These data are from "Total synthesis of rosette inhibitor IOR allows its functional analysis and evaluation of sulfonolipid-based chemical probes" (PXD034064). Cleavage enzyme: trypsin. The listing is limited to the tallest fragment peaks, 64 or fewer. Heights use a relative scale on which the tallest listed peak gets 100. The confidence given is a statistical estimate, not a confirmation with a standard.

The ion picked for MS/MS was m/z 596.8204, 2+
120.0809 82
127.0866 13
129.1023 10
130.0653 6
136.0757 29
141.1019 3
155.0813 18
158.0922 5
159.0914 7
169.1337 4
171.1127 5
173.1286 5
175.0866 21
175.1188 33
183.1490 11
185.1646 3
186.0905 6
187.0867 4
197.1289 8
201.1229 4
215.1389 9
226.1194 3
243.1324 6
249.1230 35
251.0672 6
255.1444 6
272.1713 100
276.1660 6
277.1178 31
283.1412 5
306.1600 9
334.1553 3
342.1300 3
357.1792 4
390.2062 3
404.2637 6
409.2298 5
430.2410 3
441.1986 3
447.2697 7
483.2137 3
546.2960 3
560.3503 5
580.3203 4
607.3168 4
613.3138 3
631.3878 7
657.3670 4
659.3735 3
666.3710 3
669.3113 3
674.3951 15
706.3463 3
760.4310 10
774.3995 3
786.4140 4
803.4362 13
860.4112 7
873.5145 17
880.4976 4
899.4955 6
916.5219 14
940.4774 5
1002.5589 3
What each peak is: 120.0809: immonium F; 249.1230: a2; 175.1188: y1; 277.1178: b2; 674.3951: y5; 916.5219: y7; 803.4362: y6; 215.1389: EL-CO internal; 447.2697: y3; 899.4955: y7-NH3; 276.1660: y2; 243.1324: EL internal; 560.3503: y4; 158.0922: y1-NH3; 786.4140: y6-NH3; 657.3670: y5-NH3; 357.1792: LEN internal; 390.2062: b3; 430.2410: y3-NH3
Hits:
1. FELENIK[Carbamyl]TR | 0.90
Mods: carbamylation on K7
Mass error: +1.2 ppm
Backbone bonds with an ion: 7 of 8
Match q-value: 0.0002
From protein: RNA helicase (PTSG_00236, F2TVW9)
Location: 297-305
Species: Salpingoeca rosetta